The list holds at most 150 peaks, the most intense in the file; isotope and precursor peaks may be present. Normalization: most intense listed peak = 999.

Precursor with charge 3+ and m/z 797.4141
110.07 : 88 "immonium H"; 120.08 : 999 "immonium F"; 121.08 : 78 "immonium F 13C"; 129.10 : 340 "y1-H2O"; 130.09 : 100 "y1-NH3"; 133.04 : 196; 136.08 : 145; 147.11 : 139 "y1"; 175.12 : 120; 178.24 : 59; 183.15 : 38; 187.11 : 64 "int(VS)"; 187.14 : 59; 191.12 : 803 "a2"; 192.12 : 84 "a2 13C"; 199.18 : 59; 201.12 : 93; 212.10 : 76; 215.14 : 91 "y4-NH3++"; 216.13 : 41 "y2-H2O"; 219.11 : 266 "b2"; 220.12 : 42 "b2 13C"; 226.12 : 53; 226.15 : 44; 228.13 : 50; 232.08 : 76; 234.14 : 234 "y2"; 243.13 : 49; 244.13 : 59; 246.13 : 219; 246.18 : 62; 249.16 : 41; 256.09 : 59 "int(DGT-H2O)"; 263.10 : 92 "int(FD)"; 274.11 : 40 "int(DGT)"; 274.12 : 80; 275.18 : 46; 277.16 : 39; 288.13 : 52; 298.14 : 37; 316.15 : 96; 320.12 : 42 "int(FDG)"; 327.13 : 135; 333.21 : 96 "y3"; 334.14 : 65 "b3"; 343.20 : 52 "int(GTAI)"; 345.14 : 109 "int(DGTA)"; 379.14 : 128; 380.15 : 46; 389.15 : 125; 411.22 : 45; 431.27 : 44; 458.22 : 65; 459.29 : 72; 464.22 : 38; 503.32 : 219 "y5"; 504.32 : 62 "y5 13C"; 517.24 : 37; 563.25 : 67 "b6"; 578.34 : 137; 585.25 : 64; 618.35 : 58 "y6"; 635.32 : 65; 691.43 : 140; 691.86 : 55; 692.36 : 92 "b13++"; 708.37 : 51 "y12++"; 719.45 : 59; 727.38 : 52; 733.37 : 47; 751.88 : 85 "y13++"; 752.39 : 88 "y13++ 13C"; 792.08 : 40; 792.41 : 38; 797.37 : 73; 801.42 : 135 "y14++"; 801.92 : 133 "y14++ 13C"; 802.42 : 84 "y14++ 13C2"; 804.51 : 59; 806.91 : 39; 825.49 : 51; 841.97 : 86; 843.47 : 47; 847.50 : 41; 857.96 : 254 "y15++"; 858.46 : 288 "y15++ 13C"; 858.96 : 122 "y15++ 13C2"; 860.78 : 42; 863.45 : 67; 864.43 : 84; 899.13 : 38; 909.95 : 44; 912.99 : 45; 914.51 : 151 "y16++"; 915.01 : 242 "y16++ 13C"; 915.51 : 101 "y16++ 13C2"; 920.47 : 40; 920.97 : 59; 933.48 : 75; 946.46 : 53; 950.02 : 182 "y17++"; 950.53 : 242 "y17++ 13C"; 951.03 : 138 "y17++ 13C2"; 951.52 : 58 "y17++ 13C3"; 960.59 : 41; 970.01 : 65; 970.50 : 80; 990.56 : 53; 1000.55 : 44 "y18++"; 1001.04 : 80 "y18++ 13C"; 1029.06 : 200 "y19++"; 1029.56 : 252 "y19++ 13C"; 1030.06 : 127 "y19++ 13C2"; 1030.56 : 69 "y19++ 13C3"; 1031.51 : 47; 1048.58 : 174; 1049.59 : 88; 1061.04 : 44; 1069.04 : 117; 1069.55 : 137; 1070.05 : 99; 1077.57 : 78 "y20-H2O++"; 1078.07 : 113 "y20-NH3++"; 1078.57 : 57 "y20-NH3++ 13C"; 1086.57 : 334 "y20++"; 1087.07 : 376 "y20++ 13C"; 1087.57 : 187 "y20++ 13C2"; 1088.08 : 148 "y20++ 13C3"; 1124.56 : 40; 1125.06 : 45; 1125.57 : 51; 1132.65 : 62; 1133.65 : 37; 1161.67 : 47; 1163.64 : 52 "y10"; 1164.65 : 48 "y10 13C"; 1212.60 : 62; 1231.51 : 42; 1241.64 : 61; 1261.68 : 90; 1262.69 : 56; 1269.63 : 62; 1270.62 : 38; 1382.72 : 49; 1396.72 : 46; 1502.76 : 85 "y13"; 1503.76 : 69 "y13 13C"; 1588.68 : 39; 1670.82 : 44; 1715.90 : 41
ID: AFDGTAIIVSHDREFLDGLVSK
Match probability: 0.50
Alternative assignments: AFDGTAIIVSHDREFIDGLVSK - 0.50
Precursor neutral mass: 2389.220 Da

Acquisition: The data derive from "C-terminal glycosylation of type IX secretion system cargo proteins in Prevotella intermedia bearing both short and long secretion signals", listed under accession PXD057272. The sample originates from Prevotella intermedia ATCC 25611 = DSM 20706. Sample conditions: strain: ATCC 25611; medium: brain-heart infusion and tryptic soy broth with hemin, vitamin K and cysteine; time: 24 h growth. Protein cleavage by trypsin. Analysis was carried out on Orbitrap Fusion Lumos.